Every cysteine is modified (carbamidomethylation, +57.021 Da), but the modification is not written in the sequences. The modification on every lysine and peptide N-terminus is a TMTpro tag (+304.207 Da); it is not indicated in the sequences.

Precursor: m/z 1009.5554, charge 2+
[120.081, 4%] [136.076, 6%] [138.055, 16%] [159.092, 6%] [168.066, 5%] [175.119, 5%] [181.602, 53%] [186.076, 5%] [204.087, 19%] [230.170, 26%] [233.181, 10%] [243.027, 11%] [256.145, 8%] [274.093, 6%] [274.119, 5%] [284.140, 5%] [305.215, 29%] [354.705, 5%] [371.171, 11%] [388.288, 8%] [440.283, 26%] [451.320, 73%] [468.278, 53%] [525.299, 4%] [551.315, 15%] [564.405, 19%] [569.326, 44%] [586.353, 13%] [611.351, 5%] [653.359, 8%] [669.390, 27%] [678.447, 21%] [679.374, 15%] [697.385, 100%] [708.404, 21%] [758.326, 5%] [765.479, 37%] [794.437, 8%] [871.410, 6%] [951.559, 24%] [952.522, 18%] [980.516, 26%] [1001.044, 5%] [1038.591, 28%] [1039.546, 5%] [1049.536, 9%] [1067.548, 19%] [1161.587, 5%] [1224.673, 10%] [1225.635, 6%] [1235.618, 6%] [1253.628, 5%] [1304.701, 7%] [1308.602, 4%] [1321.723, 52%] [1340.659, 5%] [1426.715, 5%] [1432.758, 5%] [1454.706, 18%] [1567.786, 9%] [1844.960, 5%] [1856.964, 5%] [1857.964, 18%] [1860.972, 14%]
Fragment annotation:
y1 +K	451.320
y2 +I	564.405
y3 +N	678.447
y4 +S	765.479
y5 +W	951.559
y6 +S	1038.591
y7 +W	1224.673
y8 +P	1321.723
b1 +Y	468.278
b2 +T	569.326
b3 +Q	697.385
b4 +P	794.437
b5 +W	980.516
b6 +S	1067.548
b7 +W	1253.628
b8 +S	1340.659
b9 +N	1454.706
b10 +I	1567.786
y8-NH3	1304.701
y9-NH3	1432.758
b2-H2O	551.315
b3-H2O	679.374
b6-H2O	1049.536
b7-H2O	1235.618
a1	440.283
a3	669.390
a5	952.522
a7	1225.635
a9	1426.715
precursor-NH3^2	1001.044
internal PW-CO	256.145
internal WS	274.119
internal PW	284.140
internal PWS	371.171
internal PWSWSN	758.326
Imm-Y	136.076
Imm-W	159.092
whole tag	305.215
Leading candidate: YTQPWSWSNIK (0.99)
Mods: only the fixed ones | Formula: C83[13C]14H142N18[15N]4O24 | Share of listed intensity explained: 73% | Protein match: Intermembrane lipid transfer protein VPS13C (Vps13c, Q8BX70) | Protein positions: 389-399 | Species: Mus musculus | Neutral mass: 2017.096 Da | Residues whose order the peaks leave open: none

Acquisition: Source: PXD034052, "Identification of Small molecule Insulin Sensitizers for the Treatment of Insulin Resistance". This sample is of Mus musculus origin. The sample: multiplex: pooled TMTpro-16plex channels of mixed experimental conditions. Proteins were digested with trypsin. The spectra come from Orbitrap Eclipse, and fragmentation was by HCD.